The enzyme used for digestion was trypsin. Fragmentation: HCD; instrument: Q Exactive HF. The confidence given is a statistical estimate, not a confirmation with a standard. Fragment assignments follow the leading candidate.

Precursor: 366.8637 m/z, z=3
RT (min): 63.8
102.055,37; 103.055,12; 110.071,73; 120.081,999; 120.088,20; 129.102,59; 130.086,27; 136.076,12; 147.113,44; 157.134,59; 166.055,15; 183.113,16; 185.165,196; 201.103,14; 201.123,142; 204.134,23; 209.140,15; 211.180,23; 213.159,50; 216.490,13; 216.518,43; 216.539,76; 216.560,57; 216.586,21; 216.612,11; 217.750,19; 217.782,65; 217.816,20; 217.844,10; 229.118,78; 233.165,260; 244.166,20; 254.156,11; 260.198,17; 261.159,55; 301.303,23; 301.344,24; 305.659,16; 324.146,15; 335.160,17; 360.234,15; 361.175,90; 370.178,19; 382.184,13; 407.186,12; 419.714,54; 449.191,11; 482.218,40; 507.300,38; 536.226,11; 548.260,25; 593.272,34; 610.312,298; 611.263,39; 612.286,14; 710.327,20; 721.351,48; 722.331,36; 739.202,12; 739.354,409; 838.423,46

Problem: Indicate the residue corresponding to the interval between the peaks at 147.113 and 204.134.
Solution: Between the peaks lies a gap of 57.021, matching glycine (G), for which the residue mass is 57.021.

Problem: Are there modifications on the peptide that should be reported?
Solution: None.

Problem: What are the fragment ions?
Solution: F immonium at 120.08, b6 at 739.35, y5 at 610.31, a2 at 233.17, int. LV-CO at 185.17, int. VE-CO at 201.12, y6-H2O²⁺ at 361.18, int. VE at 229.12, y1-H2O at 129.10, b2 at 261.16, y7²⁺ at 419.71, int. LV at 213.16, y7 at 838.42, y1 at 147.11, y4 at 507.30, E immonium at 102.06, y6-NH3 at 722.33, y1-NH3 at 130.09, y2 at 204.13, y6²⁺ at 370.18, y5²⁺ at 305.66, int. CFR at 407.19, int. ECFR at 536.23, y4²⁺ at 254.16

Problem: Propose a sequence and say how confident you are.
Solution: FLVECFRGK
Posterior probability: 99%

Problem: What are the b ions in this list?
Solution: b2 and b6.